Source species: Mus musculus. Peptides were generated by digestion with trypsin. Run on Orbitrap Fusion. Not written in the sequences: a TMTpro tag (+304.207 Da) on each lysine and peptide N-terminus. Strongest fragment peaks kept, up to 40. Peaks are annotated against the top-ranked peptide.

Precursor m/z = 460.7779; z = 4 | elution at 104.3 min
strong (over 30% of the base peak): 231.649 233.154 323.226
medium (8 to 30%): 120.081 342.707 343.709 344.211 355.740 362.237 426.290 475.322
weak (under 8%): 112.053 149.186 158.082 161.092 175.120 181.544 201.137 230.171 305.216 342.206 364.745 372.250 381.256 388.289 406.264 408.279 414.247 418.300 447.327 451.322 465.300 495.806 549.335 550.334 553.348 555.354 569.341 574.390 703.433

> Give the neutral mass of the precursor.
1839.082 Da, obtained as 4 × (m/z − 1.00728).

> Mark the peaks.
175.12 y1 +R
414.25 y4 +PAA
495.81 y7^2 +SGK
569.34 y8^2 +F
362.24 b1 +G
475.32 b2 +I
574.39 b3 +V
703.43 b4 +E
447.33 a2
120.08 F immonium
305.22 tag ion

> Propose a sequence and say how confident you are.
GIVEFSGKPAAR (prob. 99%)

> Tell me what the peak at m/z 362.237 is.
m/z 362.237 corresponds to b1, i.e. the first residue (G), charge 1+.

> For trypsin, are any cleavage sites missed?
Missed cleavages: none.

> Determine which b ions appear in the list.
b1, b2, b3 and b4.

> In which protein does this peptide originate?
Non-POU domain-containing octamer-binding protein (Nono, Q99K48), residues 193 to 204.